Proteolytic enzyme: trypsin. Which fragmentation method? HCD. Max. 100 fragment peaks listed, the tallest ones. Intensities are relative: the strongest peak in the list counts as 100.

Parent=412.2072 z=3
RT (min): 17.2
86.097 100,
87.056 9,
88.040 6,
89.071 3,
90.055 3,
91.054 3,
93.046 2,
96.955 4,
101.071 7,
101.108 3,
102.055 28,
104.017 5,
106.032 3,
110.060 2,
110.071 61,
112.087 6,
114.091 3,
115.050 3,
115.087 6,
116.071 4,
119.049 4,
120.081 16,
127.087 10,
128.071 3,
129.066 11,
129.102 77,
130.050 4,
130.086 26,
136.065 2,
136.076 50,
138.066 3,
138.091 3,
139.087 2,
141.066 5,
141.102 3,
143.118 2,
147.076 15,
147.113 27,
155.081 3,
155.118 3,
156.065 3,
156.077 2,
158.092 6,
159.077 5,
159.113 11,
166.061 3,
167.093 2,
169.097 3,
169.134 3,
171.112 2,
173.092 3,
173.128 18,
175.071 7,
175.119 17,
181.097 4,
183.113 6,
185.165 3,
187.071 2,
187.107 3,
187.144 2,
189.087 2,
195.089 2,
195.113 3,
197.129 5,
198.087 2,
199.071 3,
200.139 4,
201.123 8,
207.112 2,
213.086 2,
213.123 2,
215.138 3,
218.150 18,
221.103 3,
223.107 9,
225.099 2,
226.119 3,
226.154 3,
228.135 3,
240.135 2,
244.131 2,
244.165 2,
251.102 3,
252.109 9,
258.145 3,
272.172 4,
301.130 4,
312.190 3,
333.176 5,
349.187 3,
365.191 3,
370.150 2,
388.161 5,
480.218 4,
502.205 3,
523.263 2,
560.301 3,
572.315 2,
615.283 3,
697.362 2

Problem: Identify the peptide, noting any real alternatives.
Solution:
1) SSISYHNIN(deam)AK, 98%

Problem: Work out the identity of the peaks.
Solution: 86.097 = immonium L/I, 87.056 = immonium N, 101.108 = immonium K, 110.071 = immonium H, 129.102 = y1-H2O, 130.086 = y1-NH3, 136.076 = immonium Y, 147.076 = a2, 147.113 = y1, 159.077 = internal N(deam)A-CO, 167.093 = y3²⁺, 175.071 = b2, 187.071 = internal N(deam)A, 200.139 = y2-H2O, 201.123 = y2-NH3, 218.150 = y2, 223.107 = internal SY-CO, 228.135 = internal NI, 251.102 = internal SY, 252.109 = internal HN, 301.130 = internal YH, 333.176 = y3, 349.187 = y6²⁺, 365.191 = internal HNI, 370.150 = internal SYH-H2O, 388.161 = internal SYH, 480.218 = internal HNIN(deam), 502.205 = internal SYHN, 560.301 = y5, 697.362 = y6